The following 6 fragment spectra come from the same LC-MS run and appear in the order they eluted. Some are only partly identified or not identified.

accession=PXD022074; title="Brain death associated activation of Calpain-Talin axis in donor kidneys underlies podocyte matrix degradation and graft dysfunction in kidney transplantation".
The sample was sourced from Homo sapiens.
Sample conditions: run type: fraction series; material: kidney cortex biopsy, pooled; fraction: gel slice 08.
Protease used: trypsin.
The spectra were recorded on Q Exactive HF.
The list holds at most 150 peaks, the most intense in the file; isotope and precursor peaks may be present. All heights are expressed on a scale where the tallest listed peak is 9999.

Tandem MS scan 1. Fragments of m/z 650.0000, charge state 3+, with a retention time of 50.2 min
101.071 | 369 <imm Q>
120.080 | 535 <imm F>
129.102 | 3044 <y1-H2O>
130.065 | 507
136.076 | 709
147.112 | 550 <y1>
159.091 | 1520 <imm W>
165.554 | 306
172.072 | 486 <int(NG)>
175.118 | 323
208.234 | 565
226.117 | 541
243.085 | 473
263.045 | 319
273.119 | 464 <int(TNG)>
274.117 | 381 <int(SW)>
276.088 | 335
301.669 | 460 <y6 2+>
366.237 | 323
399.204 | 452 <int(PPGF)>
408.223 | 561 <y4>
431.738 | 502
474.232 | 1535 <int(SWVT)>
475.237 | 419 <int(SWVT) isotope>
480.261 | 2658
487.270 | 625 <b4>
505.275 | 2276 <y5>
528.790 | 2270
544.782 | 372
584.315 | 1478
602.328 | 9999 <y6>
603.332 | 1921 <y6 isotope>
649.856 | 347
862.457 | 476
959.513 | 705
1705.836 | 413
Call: MKVQDSWVTNGVPPGFGK isolated at M+1
Assignment confidence: fair
Competing matches: MKVQDSWVTN[Deamidated]GVPPGFGK - speculative
Deamidation and a 13C precursor both add about 1 Da.

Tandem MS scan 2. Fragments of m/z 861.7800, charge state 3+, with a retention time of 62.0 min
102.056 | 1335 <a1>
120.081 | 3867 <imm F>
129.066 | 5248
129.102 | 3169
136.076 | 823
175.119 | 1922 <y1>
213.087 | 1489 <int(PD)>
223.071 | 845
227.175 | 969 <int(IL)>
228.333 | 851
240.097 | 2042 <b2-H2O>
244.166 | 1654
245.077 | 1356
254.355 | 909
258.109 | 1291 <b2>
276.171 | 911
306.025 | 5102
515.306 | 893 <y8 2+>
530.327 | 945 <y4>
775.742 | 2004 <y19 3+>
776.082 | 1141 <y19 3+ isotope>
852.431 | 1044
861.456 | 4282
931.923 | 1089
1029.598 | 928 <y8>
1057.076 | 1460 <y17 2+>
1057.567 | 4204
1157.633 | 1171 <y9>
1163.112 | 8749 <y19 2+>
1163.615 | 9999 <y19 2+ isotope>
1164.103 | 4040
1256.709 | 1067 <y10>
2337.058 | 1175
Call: EQPDLNFRNPDVQEEIKEILR isolated at M+1
Assignment confidence: good
Chemical formula: C112H180N32O38
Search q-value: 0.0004

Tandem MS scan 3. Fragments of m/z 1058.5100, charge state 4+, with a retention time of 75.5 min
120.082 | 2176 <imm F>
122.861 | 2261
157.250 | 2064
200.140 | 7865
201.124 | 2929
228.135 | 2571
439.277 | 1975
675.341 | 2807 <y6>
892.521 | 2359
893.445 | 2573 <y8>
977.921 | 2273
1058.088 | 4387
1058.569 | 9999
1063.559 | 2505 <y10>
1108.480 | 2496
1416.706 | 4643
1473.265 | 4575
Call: IPDLSMDPYDGYDPSVLSHVLEGHGDAVWGLAFSPTSQR isolated at M+2
Assignment confidence: tentative

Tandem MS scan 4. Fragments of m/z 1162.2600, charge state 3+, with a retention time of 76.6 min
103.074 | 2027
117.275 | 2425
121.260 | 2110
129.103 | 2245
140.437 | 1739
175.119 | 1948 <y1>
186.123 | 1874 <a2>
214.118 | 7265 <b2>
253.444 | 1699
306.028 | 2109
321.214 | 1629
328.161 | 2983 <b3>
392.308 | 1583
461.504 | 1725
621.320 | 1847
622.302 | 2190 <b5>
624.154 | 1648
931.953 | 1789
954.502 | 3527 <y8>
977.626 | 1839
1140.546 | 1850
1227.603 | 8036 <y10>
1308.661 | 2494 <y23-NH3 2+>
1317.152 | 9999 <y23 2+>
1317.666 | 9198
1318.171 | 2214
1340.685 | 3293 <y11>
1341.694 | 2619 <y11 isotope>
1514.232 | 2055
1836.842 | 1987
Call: NVNFFTKPPIGTWDQVAEVLSWQFSSTTKR isolated at M+1
Assignment confidence: good
Chemical formula: C161H239N41O46
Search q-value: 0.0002

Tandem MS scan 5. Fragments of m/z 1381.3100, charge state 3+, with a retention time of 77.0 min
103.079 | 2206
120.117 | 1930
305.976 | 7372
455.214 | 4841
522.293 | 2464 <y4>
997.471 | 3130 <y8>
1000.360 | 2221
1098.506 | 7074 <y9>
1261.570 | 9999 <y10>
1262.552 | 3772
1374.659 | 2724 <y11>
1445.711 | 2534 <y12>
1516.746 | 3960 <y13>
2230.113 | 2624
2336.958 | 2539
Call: TASSLSYDIHYWIGQDSSLDEQGAAAIYTTQMDDFLK isolated at M+1
Assignment confidence: tentative

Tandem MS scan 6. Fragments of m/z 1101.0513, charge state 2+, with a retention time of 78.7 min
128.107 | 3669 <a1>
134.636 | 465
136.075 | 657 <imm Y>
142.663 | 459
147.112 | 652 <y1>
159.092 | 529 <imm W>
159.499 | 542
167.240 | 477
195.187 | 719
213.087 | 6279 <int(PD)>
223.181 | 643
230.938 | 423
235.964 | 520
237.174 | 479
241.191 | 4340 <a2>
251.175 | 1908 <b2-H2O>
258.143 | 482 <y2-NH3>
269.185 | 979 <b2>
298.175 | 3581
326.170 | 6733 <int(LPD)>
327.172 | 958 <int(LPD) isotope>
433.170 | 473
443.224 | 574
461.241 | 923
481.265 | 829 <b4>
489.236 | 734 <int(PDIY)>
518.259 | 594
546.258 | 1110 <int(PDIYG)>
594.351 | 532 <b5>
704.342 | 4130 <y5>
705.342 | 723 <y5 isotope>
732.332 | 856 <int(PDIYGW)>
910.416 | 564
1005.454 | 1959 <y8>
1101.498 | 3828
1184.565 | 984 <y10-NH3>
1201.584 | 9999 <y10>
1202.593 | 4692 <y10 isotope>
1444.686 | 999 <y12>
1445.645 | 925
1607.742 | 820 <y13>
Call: [Acetyl]-LLPDIYGWPVATENWEQK
Assignment confidence: speculative